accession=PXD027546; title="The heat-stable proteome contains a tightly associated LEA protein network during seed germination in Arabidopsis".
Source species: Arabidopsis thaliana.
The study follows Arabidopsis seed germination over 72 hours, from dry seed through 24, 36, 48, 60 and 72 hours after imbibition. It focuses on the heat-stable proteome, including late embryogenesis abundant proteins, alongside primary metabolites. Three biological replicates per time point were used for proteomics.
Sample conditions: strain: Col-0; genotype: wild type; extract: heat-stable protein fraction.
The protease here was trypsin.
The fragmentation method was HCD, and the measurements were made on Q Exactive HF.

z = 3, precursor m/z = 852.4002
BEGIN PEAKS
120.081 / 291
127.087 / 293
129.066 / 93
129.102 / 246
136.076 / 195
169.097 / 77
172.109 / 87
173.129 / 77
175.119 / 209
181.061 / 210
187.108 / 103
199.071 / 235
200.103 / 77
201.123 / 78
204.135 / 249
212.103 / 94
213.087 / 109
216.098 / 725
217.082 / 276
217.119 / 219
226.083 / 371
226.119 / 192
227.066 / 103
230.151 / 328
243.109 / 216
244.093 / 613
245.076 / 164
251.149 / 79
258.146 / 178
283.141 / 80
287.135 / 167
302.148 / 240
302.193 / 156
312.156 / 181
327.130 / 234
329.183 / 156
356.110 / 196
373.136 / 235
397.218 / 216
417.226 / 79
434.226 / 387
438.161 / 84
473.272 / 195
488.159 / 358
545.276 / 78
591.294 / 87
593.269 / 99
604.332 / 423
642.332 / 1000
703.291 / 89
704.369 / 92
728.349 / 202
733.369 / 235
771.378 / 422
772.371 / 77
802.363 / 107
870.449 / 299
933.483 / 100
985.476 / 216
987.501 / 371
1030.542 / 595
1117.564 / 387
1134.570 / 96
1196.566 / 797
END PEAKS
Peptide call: SQAEASEVVETVEPNDVEPQQGGR
Reliability: confident
Calculated mass: 2554.1783 Da
Error: +0.2 ppm
Bond coverage: 12 of 23
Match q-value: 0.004
Fragment annotation:
BEGIN PEAKS
120.081 / 291 (?)
127.087 / 293 (?)
129.066 / 93 (?)
129.102 / 246 (?)
136.076 / 195 (?)
169.097 / 77 (?)
172.109 / 87 (?)
173.129 / 77 (?)
175.119 / 209 (y(1))
181.061 / 210 (?)
187.108 / 103 (?)
199.071 / 235 (b(2)-NH3)
200.103 / 77 (?)
201.123 / 78 (?)
204.135 / 249 (?)
212.103 / 94 (?)
213.087 / 109 (?)
216.098 / 725 (b(2))
217.082 / 276 (?)
217.119 / 219 (?)
226.083 / 371 (?)
226.119 / 192 (?)
227.066 / 103 (?)
230.151 / 328 (?)
243.109 / 216 (int. QGG)
244.093 / 613 (?)
245.076 / 164 (?)
251.149 / 79 (?)
258.146 / 178 (?)
283.141 / 80 (?)
287.135 / 167 (b(3))
302.148 / 240 (?)
302.193 / 156 (?)
312.156 / 181 (?)
327.130 / 234 (int. PND)
329.183 / 156 (?)
356.110 / 196 (?)
373.136 / 235 (?)
397.218 / 216 (?)
417.226 / 79 (y(4))
434.226 / 387 (?)
438.161 / 84 (?)
473.272 / 195 (?)
488.159 / 358 (?)
545.276 / 78 (y(5))
591.294 / 87 (?)
593.269 / 99 (?)
604.332 / 423 (?)
642.332 / 1000 (y(6))
703.291 / 89 (b(7))
704.369 / 92 (?)
728.349 / 202 (?)
733.369 / 235 (?)
771.378 / 422 (y(7))
772.371 / 77 (?)
802.363 / 107 (b(8))
870.449 / 299 (y(8))
933.483 / 100 (?)
985.476 / 216 (y(9))
987.501 / 371 (?)
1030.542 / 595 (?)
1117.564 / 387 (?)
1134.570 / 96 (?)
1196.566 / 797 (y(11))
END PEAKS